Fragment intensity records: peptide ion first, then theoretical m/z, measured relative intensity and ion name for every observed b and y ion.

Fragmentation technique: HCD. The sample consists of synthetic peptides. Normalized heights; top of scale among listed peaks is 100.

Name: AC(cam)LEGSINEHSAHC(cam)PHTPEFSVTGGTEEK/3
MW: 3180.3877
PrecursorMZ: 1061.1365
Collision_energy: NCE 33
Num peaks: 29
147.113 12 y1
232.075 100 b2
276.155 16 y2
345.159 29 b3
506.246 6 y4
563.267 7 y5
618.255 9 b6
620.289 25 y6
721.336 39 y7
783.825 12 b14^2
820.405 13 y8
900.881 8 b16^2
907.437 8 y9
951.404 7 b17^2
1035.963 15 y19^2
1054.505 15 y10
1104.492 9 y20^2
1111.484 11 b10
1198.516 10 b11
1226.035 14 y22^2
1269.553 8 b12
1280.600 83 y12
1282.577 14 y23^2
1354.604 15 y25^2
1381.648 32 y13
1406.612 13 b13
1419.125 15 y26^2
1475.667 20 y27^2
1615.760 22 y15

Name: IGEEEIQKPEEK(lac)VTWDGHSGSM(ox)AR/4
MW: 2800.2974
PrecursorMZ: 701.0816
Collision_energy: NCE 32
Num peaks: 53
171.113 90 b2
175.119 42 y1
246.156 6 y2
300.155 32 b3
381.172 20 y7^2
409.682 41 y8^2
429.198 20 b4
464.243 2 b8^2
467.196 13 y9^2
480.223 1 y4
507.237 1 y13^3
537.245 27 y5
550.251 1 y14^3
558.241 20 b5
560.235 37 y10^2
610.759 41 y11^2
624.277 62 y6
625.616 3 y16^3
660.294 29 y12^2
668.314 18 y17^3
671.325 9 b6
711.001 8 y18^3
741.870 4 b12^2
748.695 13 y19^3
760.352 27 y13^2
761.336 17 y7
774.701 3 b20^3
791.404 1 b13^2
791.709 38 y20^3
799.383 3 b7
818.357 33 y8
824.873 21 y14^2
834.724 46 y21^3
876.403 4 b23^3
877.738 11 y22^3
889.394 7 y15^2
896.745 70 y23^3
927.478 3 b8
933.384 20 y9
937.921 100 y16^2
1001.968 21 y17^2
1065.997 19 y18^2
1119.464 16 y10
1133.037 1 b19^2
1187.061 1 y20^2
1220.511 22 y11
1251.582 6 y21^2
1282.616 1 b11
1319.580 7 y12
1482.732 1 b12
1519.696 2 y13
1581.801 1 b13
1868.928 1 b15

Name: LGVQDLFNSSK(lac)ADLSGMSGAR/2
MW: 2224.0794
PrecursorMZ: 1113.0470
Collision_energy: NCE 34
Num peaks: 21
171.113 14 b2
175.119 38 y1
246.156 6 y2
270.181 14 b3
303.178 12 y3
390.210 18 y4
398.240 9 b4
513.267 26 b5
578.271 32 y6
626.351 6 b6
665.304 49 y7
778.388 74 y8
893.415 42 y9
964.452 51 y10
1164.568 47 y11
1251.600 60 y12
1338.632 69 y13
1452.675 100 y14
1599.743 81 y15
1712.827 19 y16
1827.854 17 y17

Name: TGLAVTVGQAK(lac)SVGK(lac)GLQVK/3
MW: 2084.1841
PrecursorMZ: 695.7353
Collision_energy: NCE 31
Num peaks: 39
147.113 40 y1
244.166 16 y4^2
246.181 19 y2
272.160 60 b3
343.198 48 b4
374.240 16 y3
401.245 10 y7^2
442.266 29 b5
450.779 2 y8^2
487.324 8 y4
543.314 10 b6
544.345 59 y5
593.327 2 b12^2
594.353 4 y10^2
629.872 1 y11^2
642.382 14 b7
699.404 1 b8
722.412 6 y13^2
744.461 25 y6
771.946 3 y14^2
799.941 1 b16^2
801.483 100 y7
822.470 1 y15^2
827.462 6 b9
856.483 1 b17^2
898.499 19 b10
900.551 29 y8
907.523 1 y17^2
920.512 1 b18^2
987.583 74 y9
1098.615 5 b11
1185.647 1 b12
1187.699 18 y10
1258.737 11 y11
1341.737 2 b14
1386.795 1 y12
1443.817 6 y13
1542.885 1 y14
1643.933 1 y15

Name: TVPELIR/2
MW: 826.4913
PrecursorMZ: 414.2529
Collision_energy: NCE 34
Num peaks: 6
175.119 100 y1
201.123 10 b2
288.203 31 y2
298.176 47 b3
401.287 12 y3
530.330 7 y4